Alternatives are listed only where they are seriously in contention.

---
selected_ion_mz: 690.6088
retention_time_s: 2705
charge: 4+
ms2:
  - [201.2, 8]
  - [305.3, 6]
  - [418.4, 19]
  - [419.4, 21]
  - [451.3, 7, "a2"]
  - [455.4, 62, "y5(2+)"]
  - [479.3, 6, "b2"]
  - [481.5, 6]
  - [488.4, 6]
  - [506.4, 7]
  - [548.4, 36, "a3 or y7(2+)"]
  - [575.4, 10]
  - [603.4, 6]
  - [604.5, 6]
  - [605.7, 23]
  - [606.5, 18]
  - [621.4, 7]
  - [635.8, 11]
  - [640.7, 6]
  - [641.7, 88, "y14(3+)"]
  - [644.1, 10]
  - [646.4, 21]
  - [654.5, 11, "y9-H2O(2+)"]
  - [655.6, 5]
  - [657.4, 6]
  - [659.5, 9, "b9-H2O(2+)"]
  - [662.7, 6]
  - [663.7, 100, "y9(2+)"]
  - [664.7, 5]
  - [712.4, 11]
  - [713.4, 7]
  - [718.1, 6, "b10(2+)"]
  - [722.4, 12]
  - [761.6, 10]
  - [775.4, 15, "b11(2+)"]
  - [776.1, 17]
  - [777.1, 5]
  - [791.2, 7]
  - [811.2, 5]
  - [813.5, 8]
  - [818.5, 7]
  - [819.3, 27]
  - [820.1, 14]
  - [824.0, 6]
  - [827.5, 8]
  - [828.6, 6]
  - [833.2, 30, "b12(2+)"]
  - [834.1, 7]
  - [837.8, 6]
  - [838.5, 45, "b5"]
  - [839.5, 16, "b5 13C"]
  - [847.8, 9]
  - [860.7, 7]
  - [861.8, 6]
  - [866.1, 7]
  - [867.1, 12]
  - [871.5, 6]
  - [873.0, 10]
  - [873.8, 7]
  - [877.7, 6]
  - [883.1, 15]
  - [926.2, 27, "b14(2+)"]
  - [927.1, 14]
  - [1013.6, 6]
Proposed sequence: [+304.2054]-SSPFDNRLNVDDADSTK[+304.2054]NR
Estimated probability: 99%
Modifications: an iTRAQ 8-plex tag on the N-terminus and an iTRAQ 8-plex tag on K17
Precursor error: -1.3 ppm
Bond coverage: 6 of 18
Neutral mass: 2758.406 Da
Residues whose order the peaks leave open: S1-S2, P3-D5, N6-V10, A13-D14, S15-R19

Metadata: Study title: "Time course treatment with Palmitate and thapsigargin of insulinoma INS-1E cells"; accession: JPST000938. The analysed material came from Rattus rattus. Recorded for this sample: material: INS-1E insulinoma cells; strain: INS-1E. The peptides result from digestion with trypsin. The peptide ions were fragmented by CID; the mass spectrometer was LTQ Orbitrap Velos. Fragments were measured at unit resolution, so match them within 0.5 m/z.